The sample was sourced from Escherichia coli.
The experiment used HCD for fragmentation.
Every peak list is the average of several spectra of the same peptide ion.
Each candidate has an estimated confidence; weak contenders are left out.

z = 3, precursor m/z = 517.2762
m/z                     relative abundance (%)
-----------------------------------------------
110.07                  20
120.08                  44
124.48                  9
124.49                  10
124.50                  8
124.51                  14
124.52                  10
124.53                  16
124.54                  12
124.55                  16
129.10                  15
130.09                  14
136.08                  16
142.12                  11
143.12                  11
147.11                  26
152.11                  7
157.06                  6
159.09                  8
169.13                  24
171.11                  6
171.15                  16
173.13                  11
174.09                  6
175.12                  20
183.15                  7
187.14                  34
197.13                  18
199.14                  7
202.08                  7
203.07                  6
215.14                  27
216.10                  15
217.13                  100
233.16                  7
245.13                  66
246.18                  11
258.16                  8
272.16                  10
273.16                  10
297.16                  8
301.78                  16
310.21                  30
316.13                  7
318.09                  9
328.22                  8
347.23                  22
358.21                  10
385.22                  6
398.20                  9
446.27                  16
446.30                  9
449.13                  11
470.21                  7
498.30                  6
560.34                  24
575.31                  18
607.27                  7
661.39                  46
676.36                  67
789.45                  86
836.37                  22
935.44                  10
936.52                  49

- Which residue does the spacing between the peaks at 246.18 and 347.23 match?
  The separation is 101.05, consistent with threonine (T) at residue mass 101.05.

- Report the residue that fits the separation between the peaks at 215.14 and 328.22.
  Here the gap is 113.08, a match for leucine or isoleucine (L/I) with its residue mass of 113.08.

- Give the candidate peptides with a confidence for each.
  LTLMSDDLTNVTVK
Certainty: 99%

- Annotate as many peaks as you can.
  129.10: y1-H2O+
130.09: y1-NH3+
147.11: y1+
187.14: a2+
197.13: b2-H2O+
215.14: b2+
246.18: y2+
272.16: y5-NH3++
310.21: b3-H2O+
318.09: internal SDD
328.22: b3+
347.23: y3+
446.30: y4+
449.13: internal MSDD
560.34: y5+
661.39: y6+